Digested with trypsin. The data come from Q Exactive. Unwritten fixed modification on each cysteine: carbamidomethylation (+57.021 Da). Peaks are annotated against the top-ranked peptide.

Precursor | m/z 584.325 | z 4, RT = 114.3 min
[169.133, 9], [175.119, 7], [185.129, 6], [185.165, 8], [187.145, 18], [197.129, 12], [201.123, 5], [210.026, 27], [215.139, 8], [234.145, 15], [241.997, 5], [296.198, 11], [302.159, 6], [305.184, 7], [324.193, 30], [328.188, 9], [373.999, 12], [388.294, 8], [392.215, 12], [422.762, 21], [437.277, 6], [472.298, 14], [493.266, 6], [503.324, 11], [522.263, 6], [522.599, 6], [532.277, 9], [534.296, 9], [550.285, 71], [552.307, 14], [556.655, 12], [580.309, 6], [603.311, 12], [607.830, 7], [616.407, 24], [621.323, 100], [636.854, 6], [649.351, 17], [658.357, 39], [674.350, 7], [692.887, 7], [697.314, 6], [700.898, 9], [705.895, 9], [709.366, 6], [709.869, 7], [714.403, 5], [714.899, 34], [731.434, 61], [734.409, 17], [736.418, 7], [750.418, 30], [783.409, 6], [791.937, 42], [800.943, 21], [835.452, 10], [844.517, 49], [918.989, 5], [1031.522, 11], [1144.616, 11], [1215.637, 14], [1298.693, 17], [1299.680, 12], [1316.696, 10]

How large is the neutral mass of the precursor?
The expression (m/z − 1.00728) × 4 evaluates to 2333.271 Da.

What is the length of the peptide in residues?
The peptide is 23 residues long.

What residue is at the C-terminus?
Lysine (K).

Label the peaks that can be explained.
169.133 [int. PV-CO]; 185.129 [int. IA]; 187.145 [int. TI-CO]; 197.129 [int. PV]; 201.123 [int. IS]; 215.139 [int. TI]; 234.145 [y2]; 302.159 [y7-H2O²⁺]; 305.184 [y3]; 392.215 [y4]; 493.266 [y5]; 532.277 [y6-H2O]; 534.296 [b10²⁺]; 550.285 [y6]; 552.307 [y12-NH3²⁺]; 603.311 [y7-H2O]; 607.830 [b11²⁺]; 621.323 [y7]; 649.351 [b12-H2O²⁺]; 658.357 [b12²⁺]; 705.895 [b13-H2O²⁺]; 714.899 [b13²⁺]; 734.409 [y8]; 750.418 [b14²⁺]; 791.937 [b15-H2O²⁺]; 800.943 [b15²⁺]; 835.452 [y9]; 1298.693 [b12-NH3]

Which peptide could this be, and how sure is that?
GVKPVISDRDFTIATIAGTSASK
Chance of being right: 99%

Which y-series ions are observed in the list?
y2, y3, y4, y5, y6, y7, y8 and y9.

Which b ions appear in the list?
b10, b11, b12, b13, b14 and b15.

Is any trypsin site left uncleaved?
Yes; the enzyme missed 1, after R9.

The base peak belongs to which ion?
For m/z 621.323, the assignment is y7: the last 7 residues (AGTSASK), charge 1+.